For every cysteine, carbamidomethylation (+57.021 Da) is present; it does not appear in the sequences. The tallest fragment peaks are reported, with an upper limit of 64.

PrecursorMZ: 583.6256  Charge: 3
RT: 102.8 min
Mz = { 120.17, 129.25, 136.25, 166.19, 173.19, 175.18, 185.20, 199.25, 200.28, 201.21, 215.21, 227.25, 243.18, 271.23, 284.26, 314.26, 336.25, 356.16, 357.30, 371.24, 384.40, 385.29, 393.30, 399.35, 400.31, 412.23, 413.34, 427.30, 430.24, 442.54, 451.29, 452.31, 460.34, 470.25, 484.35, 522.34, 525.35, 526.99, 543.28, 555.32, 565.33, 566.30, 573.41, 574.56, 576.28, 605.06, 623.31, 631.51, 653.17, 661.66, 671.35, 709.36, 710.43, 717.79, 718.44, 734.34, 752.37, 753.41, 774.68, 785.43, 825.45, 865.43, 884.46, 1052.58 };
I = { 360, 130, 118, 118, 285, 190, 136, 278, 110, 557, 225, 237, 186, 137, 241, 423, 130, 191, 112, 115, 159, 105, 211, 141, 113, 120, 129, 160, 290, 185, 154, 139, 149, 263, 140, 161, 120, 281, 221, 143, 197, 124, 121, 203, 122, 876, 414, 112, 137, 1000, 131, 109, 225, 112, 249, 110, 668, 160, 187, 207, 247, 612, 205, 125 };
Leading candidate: [Acetyl]-MQQLQNVIETAFER
Probability: 99%
Formula: C75H121N21O25S
Calculated mass: 1747.8563 Da
Error: -0.8 ppm
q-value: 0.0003
What each peak is: y1 (175.18), y3 (451.29), y4 (522.34), y5 (623.31), y6 (752.37), y7 (865.43), b3 (430.24), b4 (543.28), b5 (671.35), b6 (785.43), b7 (884.46), y6-H2O (734.34), imm F (120.17), y6 iso1 (753.41)

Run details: Recorded for this sample: organism: Salmonella enterica serovar Typhimurium; material: cells; medium: M9CA medium with glucose. Peptides were generated by digestion with trypsin. MS used: Orbitrap Fusion Lumos. Fragment tolerance: 0.5 m/z.